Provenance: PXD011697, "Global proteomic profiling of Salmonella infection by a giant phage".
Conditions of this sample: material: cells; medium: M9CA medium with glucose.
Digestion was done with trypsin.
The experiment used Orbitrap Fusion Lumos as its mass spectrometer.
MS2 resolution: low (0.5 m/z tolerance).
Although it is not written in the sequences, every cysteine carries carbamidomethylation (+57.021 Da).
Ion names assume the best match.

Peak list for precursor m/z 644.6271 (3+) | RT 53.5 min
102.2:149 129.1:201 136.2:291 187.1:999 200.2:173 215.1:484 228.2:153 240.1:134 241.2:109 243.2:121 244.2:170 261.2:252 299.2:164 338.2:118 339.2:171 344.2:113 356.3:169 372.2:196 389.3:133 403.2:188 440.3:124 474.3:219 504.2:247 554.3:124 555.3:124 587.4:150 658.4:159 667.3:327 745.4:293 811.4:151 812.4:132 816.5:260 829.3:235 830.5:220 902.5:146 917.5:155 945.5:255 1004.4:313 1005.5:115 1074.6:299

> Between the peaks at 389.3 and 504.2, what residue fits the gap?
The spacing comes out at 114.9. That corresponds to aspartate (D), residue mass 115.0.

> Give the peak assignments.
261.2 → y2
389.3 → y3
504.2 → y4
667.3 → y5
917.5 → y7
1004.4 → y8
902.5 → y15(2+)
356.3 → b3
829.3 → b7
243.2 → y2-H2O
372.2 → y3-NH3
240.1 → b2-NH3
338.2 → b3-H2O
339.2 → b3-NH3
440.3 → b4-NH3
554.3 → b5-H2O
811.4 → b7-H2O
129.1 → y1-H2O or b2(2+)
136.2 → Imm-Y
1005.5 → y8+i

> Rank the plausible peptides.
QQVTDQEVSSYYDQNK
Conf.: very strong
Other candidates: -